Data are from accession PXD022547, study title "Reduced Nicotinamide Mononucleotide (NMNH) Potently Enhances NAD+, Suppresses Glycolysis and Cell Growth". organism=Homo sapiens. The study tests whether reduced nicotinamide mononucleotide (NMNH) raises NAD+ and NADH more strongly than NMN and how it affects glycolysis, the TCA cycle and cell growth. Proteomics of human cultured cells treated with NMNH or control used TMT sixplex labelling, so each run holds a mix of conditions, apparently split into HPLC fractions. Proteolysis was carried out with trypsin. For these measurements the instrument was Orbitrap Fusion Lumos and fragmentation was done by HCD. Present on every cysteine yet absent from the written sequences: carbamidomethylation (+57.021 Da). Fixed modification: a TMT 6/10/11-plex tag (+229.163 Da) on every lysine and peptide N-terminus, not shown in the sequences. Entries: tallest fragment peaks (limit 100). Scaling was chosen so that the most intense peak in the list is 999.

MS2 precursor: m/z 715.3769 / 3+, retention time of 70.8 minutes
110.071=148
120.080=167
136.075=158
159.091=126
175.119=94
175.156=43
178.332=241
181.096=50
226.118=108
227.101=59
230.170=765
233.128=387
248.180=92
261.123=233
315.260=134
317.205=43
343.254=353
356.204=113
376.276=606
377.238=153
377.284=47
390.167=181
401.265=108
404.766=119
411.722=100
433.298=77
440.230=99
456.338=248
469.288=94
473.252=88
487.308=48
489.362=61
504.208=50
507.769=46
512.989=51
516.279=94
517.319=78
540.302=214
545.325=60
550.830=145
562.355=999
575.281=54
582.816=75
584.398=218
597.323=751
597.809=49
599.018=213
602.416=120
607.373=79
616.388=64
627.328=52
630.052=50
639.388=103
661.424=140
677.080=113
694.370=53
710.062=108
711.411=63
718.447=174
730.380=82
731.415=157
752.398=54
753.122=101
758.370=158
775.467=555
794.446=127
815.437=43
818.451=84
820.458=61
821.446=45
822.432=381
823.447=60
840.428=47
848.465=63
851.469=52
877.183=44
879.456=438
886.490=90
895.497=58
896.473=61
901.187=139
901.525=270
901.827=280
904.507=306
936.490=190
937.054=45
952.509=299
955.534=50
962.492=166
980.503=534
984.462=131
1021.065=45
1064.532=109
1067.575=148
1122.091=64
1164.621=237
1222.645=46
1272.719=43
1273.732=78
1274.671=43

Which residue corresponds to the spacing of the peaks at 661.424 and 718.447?
Delta = 57.023; match: glycine (G) (residue mass 57.021).

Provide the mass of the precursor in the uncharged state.
Neutral mass: 2143.109 Da; formula: (m/z − 1.00728) × 3.

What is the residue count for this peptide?
15 residues.

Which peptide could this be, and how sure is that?
FYGPQGTPYEGGVWK (0.99)

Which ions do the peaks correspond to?
imm. F = 120.080, imm. Y = 136.075, imm. W = 159.091, internal PQ = 226.118, tag ion = 230.170, internal PY-CO = 233.128, internal PY = 261.123, y(1) = 376.276, b(1) = 377.238, internal PYE = 390.167, internal PYEGG = 504.208, b(2) = 540.302, y(2)-NH3 = 545.325, y(2) = 562.355, y(8)++ = 582.816, b(3) = 597.323, y(3) = 661.424, b(4) = 694.370, y(4) = 718.447, y(5) = 775.467, b(5) = 822.432, b(6) = 879.456, y(6)-H2O = 886.490, y(6) = 904.507, a(7) = 952.509, b(7)-H2O = 962.492, b(7) = 980.503, y(7) = 1067.575, y(8) = 1164.621
Probably mixed in: SVTVDSMDEEKIEEYLKR, 4+, precursor 715.39. Ions: y(1) = 175.119, b(3) = 517.319, b(4) = 616.388, b(5) = 731.415, b(6) = 818.451